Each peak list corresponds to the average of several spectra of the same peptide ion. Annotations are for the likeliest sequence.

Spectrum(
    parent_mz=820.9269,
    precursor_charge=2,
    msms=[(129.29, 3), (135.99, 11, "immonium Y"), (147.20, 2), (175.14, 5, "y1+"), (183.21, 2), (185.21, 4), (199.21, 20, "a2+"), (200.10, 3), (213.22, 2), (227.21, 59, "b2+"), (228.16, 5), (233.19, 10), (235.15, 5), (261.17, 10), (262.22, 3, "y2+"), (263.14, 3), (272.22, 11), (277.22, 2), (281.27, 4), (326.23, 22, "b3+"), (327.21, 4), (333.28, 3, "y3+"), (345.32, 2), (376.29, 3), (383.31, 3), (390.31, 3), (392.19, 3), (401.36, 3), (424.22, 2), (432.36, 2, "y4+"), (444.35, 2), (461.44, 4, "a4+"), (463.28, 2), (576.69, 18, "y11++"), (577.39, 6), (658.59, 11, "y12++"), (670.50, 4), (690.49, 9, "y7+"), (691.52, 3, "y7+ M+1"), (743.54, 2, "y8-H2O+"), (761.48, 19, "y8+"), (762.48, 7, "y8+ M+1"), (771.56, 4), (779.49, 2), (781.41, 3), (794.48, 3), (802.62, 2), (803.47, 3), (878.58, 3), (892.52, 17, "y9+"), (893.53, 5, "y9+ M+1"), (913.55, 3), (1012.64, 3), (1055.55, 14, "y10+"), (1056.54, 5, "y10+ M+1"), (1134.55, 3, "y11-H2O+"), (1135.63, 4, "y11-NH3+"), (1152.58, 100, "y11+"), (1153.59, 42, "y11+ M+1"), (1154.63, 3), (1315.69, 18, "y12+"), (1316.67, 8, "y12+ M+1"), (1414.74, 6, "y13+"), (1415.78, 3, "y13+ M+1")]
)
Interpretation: LLVYPYMANGSVASR
Conf.: 99%
Next best: none in contention
Modifications: none
Calculated mass: 1639.8392 Da
Matched intensity: 76%
Cleavages seen: 11 of 14

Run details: The sample analysed here came from Zea mays. The experiment used HCD for fragmentation. MS2 resolution: low (0.5 m/z tolerance).